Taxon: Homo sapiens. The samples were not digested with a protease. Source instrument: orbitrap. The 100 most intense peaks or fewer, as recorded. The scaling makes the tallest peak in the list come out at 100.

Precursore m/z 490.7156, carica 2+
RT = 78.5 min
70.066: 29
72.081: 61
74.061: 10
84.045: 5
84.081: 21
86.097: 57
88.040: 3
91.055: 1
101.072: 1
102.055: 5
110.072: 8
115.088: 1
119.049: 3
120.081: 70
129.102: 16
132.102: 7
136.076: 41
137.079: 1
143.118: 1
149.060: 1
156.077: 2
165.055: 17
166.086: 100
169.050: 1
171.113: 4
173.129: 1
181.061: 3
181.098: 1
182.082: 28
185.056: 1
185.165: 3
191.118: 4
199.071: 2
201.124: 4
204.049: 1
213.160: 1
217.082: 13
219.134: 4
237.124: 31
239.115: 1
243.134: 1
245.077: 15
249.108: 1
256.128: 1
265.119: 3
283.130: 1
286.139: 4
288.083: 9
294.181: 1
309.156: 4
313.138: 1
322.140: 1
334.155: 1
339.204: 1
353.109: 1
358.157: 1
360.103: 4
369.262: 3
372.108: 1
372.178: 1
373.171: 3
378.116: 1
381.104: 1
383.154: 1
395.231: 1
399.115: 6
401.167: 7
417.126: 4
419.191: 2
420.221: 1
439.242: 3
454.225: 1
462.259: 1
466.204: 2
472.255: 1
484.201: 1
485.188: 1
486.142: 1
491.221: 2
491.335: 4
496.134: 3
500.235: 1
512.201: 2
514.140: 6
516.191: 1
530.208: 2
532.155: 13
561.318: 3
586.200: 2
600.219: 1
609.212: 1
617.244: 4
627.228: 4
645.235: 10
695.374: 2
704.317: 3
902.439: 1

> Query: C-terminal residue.
Phenylalanine, symbol F.

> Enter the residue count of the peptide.
Length: 9 residues.

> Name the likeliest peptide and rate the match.
* DEDGDLVAF (prob. 0.99)

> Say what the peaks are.
166.086 y1, 120.081 F immonium, 72.081 V immonium, 86.097 L/I immonium, 237.124 y2, 245.077 b2, 532.155 b5, 217.082 a2, 645.235 b6, 288.083 internal DGD, 401.167 internal DGDL, 399.115 b4-H2O, 514.140 b5-H2O, 84.045 E-H2O immonium, 102.055 E immonium, 286.139 internal GDL, 360.103 b3, 627.228 b6-H2O, 617.244 a6, 171.113 internal VA, 417.126 b4, 88.040 a1, 185.165 internal LV-CO, 143.118 internal VA-CO, 213.160 internal LV